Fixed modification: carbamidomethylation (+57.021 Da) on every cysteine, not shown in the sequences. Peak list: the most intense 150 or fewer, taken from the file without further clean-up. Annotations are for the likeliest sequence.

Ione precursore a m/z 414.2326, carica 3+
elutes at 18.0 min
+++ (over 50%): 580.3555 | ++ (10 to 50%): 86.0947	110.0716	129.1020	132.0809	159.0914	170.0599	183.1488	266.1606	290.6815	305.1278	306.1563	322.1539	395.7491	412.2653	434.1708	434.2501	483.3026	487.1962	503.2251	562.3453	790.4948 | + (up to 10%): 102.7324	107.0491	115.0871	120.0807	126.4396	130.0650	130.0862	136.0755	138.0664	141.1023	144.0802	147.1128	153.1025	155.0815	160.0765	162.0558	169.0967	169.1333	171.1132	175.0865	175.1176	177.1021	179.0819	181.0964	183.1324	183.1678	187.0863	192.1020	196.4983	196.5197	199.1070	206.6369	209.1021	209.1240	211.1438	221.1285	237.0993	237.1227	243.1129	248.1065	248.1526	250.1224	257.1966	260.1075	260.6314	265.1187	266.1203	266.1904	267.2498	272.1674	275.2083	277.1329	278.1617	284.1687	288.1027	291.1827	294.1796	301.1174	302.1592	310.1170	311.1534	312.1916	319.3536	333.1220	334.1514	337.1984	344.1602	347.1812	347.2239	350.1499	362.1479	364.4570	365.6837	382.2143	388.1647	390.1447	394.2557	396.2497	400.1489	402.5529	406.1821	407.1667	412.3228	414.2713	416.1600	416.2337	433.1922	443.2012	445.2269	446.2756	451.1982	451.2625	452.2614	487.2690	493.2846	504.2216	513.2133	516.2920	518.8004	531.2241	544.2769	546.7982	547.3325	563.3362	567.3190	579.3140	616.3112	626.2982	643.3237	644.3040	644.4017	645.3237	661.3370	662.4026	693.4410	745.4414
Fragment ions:
- y1, 147.1128
- y2, 275.2083
- y3, 412.2653
- y3²⁺, 206.6369
- y4, 483.3026
- y5, 580.3555
- y5²⁺, 290.6815
- y6, 693.4410
- y6²⁺, 347.2239
- y7, 790.4948
- y7²⁺, 395.7491
- y8²⁺, 446.2756
- b2, 350.1499
- b3, 451.1982
- b5, 661.3370
- y1-H2O, 129.1020
- y1-NH3, 130.0862
- y2-H2O, 257.1966
- y3-H2O, 394.2557
- y5-NH3, 563.3362
- y9-H2O²⁺, 518.8004
- b3-H2O, 433.1922
- b5-H2O, 643.3237
- a2, 322.1539
- internal PA-CO, 141.1023
- internal PA, 169.0967
- internal TP-CO, 171.1132
- internal TP-H2O, 181.0964
- internal PL-CO, 183.1488
- internal TP, 199.1070
- internal AH, 209.1021
- internal PL, 211.1438
- internal YT-CO, 237.1227
- internal YT, 265.1187
- internal HK, 266.1606
- internal TPL-H2O, 294.1796
- internal PAH, 306.1563
- internal TPL, 312.1916
- internal AHK, 337.1984
- internal PAHK, 434.2501
- internal PLPAH, 516.2920
- imm(L/I), 86.0947
- imm(H), 110.0716
- imm(Y), 136.0755
- imm(W), 159.0914
- internal YT isotope, 266.1203
- y5²⁺ isotope, 291.1827
- y7²⁺ isotope, 396.2497
Best match: WYTPLPAHKK
Estimated confidence: very strong, 99%
Molecular formula: C61H89N15O13 | Calculated monoisotopic mass: 1239.6764 Da | Bonds covered: 8 of 9 | Observed mass: 1239.676 Da | Stretches of unproven order: W1-Y2

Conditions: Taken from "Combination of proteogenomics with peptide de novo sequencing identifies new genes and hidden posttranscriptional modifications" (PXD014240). The origin of the sample is Sordaria macrospora. Sample details: strain: R19027 (wild type); genotype: wild type; genome: PRJNA391581; material: mycelium; time: 7 days; medium: BMM liquid medium; method: trypsin digestion, pH 8. The protease here was trypsin.